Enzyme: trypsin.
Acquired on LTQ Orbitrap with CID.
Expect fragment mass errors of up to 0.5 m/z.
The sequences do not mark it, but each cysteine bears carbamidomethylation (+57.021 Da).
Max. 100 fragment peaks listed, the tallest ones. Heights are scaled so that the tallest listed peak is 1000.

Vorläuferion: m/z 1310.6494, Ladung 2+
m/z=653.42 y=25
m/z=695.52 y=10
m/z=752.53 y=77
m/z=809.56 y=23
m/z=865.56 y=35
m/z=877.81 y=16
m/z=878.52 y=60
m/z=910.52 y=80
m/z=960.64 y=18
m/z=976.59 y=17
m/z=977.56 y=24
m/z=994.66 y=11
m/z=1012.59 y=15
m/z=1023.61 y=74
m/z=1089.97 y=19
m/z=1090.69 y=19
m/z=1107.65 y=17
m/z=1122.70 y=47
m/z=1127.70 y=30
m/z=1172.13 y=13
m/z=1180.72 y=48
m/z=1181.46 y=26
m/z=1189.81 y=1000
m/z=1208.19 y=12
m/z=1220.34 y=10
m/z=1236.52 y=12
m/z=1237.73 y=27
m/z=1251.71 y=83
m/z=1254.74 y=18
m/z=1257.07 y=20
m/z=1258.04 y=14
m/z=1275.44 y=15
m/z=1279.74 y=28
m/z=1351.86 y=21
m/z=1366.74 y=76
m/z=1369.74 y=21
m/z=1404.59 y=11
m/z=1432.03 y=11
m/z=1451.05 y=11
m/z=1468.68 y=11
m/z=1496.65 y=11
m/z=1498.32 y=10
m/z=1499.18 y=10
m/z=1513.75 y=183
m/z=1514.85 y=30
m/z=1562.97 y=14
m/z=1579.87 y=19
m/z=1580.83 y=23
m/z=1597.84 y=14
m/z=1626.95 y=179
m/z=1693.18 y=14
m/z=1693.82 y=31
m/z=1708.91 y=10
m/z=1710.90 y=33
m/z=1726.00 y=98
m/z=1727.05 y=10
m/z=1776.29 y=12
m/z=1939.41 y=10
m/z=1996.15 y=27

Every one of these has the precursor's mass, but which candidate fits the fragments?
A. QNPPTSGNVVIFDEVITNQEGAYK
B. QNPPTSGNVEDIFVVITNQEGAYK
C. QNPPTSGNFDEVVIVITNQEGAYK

Candidate A. b and y ions matched to peaks: 20 for A, 12 for B and 12 for C.

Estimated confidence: firm, 99%
Annotated peaks:
ion	m/z
y7	809.56
b9-NH3	878.52
y8	910.52
b10-NH3	977.56
y9	1023.61
b11-NH3	1090.69
y10	1122.70
y22-H2O++	1180.72
y22++	1189.81
b12-NH3	1237.73
y11	1251.71
b12	1254.74
b13-H2O	1351.86
y12	1366.74
b13	1369.74
y13	1513.75
y13 iso1	1514.85
b15-H2O	1579.87
b15-NH3	1580.83
b15	1597.84
y14	1626.95
b16-NH3	1693.82
b16	1710.90
y15	1726.00
y15 iso1	1727.05
y18	1996.15